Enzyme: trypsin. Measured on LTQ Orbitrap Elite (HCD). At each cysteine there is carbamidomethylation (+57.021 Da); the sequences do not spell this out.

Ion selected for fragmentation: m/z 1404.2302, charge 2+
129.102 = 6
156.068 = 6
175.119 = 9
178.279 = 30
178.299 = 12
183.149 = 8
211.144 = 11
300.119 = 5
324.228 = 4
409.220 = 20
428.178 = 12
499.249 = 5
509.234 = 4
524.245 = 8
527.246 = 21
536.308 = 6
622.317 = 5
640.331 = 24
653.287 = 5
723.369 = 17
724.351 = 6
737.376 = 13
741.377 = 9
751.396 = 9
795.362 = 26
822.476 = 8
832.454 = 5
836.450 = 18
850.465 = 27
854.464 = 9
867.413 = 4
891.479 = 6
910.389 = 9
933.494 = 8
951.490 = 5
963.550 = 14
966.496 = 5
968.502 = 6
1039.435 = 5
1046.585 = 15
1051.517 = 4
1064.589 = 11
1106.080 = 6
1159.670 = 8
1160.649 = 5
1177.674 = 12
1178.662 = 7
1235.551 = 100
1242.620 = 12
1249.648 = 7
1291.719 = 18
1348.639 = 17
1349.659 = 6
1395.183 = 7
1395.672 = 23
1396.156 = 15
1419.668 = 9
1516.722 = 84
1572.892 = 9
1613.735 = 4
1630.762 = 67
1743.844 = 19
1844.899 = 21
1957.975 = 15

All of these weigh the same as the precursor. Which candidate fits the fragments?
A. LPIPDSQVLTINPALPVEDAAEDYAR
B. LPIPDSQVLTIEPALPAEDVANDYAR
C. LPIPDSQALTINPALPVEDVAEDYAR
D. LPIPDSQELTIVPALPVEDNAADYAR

The answer is A.

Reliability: almost certain, 99%
Fragment assignments:
175.119: y1
183.149: a2
211.144: b2
300.119: int PDS
324.228: b3
409.220: y3
428.178: int PDSQ
524.245: y4
527.246: int PDSQV
536.308: b5
640.331: int PDSQVL
653.287: y5
751.396: b7
795.362: y7
832.454: b8-H2O
850.465: b8
910.389: y8
963.550: b9
1039.435: y9
1046.585: b10-H2O
1064.589: b10
1159.670: b11-H2O
1160.649: b11-NH3
1177.674: b11
1235.551: y11
1242.620: y23++
1291.719: b12
1348.639: y12
1419.668: y13
1516.722: y14
1572.892: b15
1613.735: y15-NH3
1630.762: y15
1743.844: y16
1844.899: y17
1957.975: y18